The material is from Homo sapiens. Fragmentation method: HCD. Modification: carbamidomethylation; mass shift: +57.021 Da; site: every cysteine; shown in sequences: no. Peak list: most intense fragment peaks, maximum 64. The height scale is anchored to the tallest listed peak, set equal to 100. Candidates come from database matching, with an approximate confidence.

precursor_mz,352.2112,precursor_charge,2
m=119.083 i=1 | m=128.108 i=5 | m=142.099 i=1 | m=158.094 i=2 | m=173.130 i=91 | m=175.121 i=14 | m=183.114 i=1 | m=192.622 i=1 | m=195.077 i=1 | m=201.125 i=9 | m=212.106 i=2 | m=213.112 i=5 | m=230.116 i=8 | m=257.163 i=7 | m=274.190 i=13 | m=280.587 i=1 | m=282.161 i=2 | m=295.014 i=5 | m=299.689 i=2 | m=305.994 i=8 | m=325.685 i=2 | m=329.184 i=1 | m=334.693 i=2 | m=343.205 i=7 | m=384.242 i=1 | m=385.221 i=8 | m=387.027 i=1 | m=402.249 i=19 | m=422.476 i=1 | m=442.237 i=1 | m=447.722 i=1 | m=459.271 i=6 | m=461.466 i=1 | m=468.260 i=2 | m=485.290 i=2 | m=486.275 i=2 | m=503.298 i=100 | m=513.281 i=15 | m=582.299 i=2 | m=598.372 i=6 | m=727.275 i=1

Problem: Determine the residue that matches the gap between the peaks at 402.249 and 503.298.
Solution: A gap of 101.049 fits threonine (T), residue mass 101.048.

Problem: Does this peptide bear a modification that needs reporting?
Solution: No.

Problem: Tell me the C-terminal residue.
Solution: Arginine, symbol R.

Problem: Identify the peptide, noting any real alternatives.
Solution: SLTQVR
Confidence in the match: 95%

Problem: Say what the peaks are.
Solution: 158.094 y1-17 | 173.130 a2 | 175.121 y1 | 183.114 b2-18 | 201.125 b2 | 212.106 TQ-18 internal | 230.116 TQ internal | 257.163 y2-17 | 274.190 y2 | 299.689 y5-18(2+) | 329.184 TQV internal | 343.205 parent-18(2+) | 384.242 y3-18 | 385.221 y3-17 | 402.249 y3 | 485.290 y4-18 | 486.275 y4-17 | 503.298 y4 | 598.372 y5-18

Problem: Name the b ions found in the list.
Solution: b2.

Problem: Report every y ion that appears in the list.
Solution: y1, y2, y3 and y4.

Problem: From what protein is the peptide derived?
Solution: DNA excision repair protein ERCC-5 (ERCC5, P28715), residues 133 to 138; the same sequence is also encoded elsewhere (other genes: 1).

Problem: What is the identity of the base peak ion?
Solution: For m/z 503.298, the assignment is y4: the last 4 residues (TQVR), charge 1+.